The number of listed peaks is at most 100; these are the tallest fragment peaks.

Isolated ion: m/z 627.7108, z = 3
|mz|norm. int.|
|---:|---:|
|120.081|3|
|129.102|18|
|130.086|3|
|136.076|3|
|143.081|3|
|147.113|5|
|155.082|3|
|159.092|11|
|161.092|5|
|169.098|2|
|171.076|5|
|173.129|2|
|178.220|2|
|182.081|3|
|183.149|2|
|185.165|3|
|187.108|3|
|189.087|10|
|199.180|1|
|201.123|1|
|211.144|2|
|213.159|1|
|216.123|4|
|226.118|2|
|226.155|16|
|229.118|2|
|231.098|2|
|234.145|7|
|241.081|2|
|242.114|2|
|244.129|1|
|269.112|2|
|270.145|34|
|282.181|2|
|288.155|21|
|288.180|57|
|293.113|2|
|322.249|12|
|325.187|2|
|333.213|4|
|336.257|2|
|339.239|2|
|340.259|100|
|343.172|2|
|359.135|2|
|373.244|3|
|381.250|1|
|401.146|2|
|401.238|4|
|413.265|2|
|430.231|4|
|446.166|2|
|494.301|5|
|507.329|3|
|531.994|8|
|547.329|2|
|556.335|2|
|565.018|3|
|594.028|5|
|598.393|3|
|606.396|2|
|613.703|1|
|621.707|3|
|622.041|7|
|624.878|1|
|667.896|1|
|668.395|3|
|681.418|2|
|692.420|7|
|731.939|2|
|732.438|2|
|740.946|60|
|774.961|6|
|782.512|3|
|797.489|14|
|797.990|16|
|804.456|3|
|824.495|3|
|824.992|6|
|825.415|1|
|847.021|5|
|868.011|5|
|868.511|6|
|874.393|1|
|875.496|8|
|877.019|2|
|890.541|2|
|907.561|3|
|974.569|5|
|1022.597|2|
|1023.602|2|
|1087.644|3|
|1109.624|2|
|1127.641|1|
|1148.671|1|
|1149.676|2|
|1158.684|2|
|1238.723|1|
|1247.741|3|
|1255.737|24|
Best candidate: TSVLPKPALVASRVEVSK
Assignment confidence: 0.99
Modifications: none; Chemical formula: C84H149N23O25; Calculated monoisotopic mass: 1880.1095 Da; Share of listed intensity explained: 57%; Species: Homo sapiens; Observed mass: 1880.111 Da; Stretches of unproven order: S12-E15
Fragment assignments:
- y1-H2O, 129.102
- y1-NH3, 130.086
- y1, 147.113
- a2, 161.092
- internal PA, 169.098
- b2-H2O, 171.076
- internal LP-CO, 183.149
- internal VL-CO, 185.165
- internal SV, 187.108
- b2, 189.087
- internal VE-CO, 201.123
- internal LP, 211.144
- internal VL, 213.159
- internal PK, 226.155
- internal VE, 229.118
- y2, 234.145
- b3-H2O, 270.145
- internal PAL, 282.181
- b3, 288.155
- y3, 333.213
- internal LPK, 339.239
- a4, 373.244
- internal PALV, 381.250
- b4, 401.238
- internal PKPAL, 507.329
- y15+++, 531.994
- y16+++, 565.018
- y17+++, 594.028
- internal PKPALV, 606.396
- p-H2O+++, 621.707
- p-NH3+++, 622.041
- y13++, 692.420
- y14-H2O++, 731.939
- y14-NH3++, 732.438
- y14++, 740.946
- b15++, 774.961
- y15++, 797.489
- y15++ isotope, 797.990
- y7, 804.456
- b16++, 824.495
- b16++ isotope, 824.992
- y16++, 847.021
- b17++, 868.011
- b17++ isotope, 868.511
- y8, 875.496
- y17++, 890.541
- b9, 907.561
- y9, 974.569
- y10, 1087.644
- y11, 1158.684
- y12, 1255.737

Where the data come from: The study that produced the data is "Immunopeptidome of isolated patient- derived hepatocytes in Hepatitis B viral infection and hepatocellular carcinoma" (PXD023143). The origin of the sample is Homo sapiens. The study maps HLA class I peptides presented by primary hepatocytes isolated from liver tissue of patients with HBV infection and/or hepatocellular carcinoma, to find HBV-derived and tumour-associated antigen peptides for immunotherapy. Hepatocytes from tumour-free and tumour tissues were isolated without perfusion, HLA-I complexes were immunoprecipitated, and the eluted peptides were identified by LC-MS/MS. Conditions of this sample: extract: HLA-I bound peptides (immunoprecipitation). The experiment did not involve protease digestion of the sample. Fragmentation was carried out by HCD, with Orbitrap Fusion Lumos as the instrument.